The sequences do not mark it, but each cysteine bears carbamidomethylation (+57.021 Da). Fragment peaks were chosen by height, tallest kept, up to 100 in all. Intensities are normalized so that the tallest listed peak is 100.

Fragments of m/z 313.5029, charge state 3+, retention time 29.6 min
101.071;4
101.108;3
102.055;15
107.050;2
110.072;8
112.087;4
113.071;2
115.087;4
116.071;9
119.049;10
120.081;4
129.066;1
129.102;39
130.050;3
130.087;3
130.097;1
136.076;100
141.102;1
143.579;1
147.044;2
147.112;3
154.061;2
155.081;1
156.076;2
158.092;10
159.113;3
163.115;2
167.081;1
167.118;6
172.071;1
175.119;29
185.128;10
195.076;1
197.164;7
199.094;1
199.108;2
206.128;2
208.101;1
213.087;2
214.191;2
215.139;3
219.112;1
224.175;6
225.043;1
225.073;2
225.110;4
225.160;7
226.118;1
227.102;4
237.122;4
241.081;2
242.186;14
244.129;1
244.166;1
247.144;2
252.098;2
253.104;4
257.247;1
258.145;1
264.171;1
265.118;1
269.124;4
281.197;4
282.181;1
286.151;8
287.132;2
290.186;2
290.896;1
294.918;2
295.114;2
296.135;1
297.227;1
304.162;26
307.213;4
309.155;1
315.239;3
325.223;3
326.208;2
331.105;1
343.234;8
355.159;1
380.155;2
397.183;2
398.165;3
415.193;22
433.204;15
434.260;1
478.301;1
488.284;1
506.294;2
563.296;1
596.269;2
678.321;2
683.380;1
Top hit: KLTYEER
Match confidence: near certain
Elemental formula: C41H67N11O14
Explained intensity: 59%
Order taken from the database: K1-L2
Peak annotations: 101.108 a1; 102.055 imm(E); 112.087 imm(R-NH3); 136.076 imm(Y); 143.579 y2-H2O²⁺; 158.092 y1-NH3; 163.115 b3-H2O²⁺; 175.119 y1; 208.101 y3-H2O²⁺; 214.191 a2; 215.139 LT internal; 224.175 b2-H2O; 225.160 b2-NH3; 237.122 TY-CO internal; 242.186 b2; 265.118 TY internal; 286.151 y2-H2O; 287.132 y2-NH3; 304.162 y2; 315.239 a3; 325.223 b3-H2O; 326.208 b3-NH3; 343.234 b3; 415.193 y3-H2O; 433.204 y3; 478.301 a4; 488.284 b4-H2O; 506.294 b4; 596.269 y4

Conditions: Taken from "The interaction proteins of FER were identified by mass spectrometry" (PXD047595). The sample under study is from Arabidopsis thaliana. Digestion was done with trypsin. The measurements used Q Exactive Plus as the mass spectrometer and HCD for fragmentation.